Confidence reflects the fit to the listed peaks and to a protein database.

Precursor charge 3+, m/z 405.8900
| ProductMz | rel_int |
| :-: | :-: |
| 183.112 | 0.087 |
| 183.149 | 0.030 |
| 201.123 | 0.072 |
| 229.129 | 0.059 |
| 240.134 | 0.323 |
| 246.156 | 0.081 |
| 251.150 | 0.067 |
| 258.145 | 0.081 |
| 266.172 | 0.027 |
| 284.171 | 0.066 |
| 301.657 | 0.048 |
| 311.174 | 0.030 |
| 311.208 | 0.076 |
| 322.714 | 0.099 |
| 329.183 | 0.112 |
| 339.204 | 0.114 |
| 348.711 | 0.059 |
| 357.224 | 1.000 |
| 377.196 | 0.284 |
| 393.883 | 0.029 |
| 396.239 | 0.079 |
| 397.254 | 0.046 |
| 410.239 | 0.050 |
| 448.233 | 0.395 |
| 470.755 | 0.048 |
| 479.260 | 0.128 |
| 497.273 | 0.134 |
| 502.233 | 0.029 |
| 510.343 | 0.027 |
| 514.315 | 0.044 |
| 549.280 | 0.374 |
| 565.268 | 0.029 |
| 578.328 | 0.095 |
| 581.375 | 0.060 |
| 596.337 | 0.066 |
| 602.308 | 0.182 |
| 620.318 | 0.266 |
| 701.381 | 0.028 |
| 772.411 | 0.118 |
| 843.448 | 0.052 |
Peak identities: y2 246.16, y3 377.20, y4 448.23, y5 549.28, y6 620.32, b2 258.15, b5 497.27, b6 596.34, y2-NH3 229.13, y6-H2O 602.31, y6-H2O++ 301.66, y7-H2O 701.38, y8-H2O 772.41, y9-H2O 843.45, y10-H2O++ 470.76, b2-H2O 240.13, b5-H2O 479.26, b6-H2O 578.33, PAAV internal 339.20, PAAVA internal 410.24
Interpretation: EKPAAVATAMAR (confident, 98%)
PTMs: none | Molecular formula: C51H90N16O16S | Calculated mass: 1214.6441 Da | Intensity explained: 59% | Source protein: Fanconi anemia group I protein (FANCI, Q9NVI1) | Position in protein: 1231-1242 | Organism: Homo sapiens | Order not shown by the fragments: E1-K2, P3-A5, A11-R12

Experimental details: Sample: Homo sapiens. Experimental condition: run type: fraction series; material: cell lysate tryptic digest; method: 2D SCX-RP UHPLC-MS/MS, long gradients; fraction: SCX 50 mM salt step. Enzyme used for proteolysis: trypsin. The technique used to fragment the peptides was HCD.